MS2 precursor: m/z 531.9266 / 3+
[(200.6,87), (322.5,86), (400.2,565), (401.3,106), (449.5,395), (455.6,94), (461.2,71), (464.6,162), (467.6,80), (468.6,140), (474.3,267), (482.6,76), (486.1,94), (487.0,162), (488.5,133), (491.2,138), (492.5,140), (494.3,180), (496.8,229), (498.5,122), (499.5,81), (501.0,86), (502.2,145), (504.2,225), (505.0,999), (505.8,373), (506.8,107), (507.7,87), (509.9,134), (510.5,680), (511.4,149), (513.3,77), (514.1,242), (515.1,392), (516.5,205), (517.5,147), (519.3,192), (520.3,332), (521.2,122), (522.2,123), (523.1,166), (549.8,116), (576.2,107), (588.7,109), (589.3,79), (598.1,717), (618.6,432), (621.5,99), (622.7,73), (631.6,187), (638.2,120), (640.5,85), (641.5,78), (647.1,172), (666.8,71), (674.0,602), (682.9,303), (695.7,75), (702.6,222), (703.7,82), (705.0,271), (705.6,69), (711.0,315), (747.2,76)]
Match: TQQ[Deamidated]HYYEKDPKR
Confidence: 0.70
Competing matches: TQ[Deamidated]QHYYEKDPKR (prob. 0.15)
The doubt is over which residue is modified.
Measured neutral mass: 1592.758 Da
Peak identities (first sequence): 400.2: y3 | 401.3: y3 isotope | 515.1: y4 | 549.8: y8++ | 598.1: b9++ | 618.6: y9++ | 682.9: y10++ | 747.2: y11++

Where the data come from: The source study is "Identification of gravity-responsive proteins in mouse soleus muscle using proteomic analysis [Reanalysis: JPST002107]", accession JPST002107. The origin of the sample is Mus musculus. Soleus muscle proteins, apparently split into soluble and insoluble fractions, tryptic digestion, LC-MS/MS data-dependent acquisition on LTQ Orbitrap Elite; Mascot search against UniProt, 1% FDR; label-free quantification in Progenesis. Enzymatic digestion was performed using trypsin. These are CID spectra acquired on LTQ Orbitrap Elite. Fragments were measured at unit resolution, so match them within 0.5 m/z.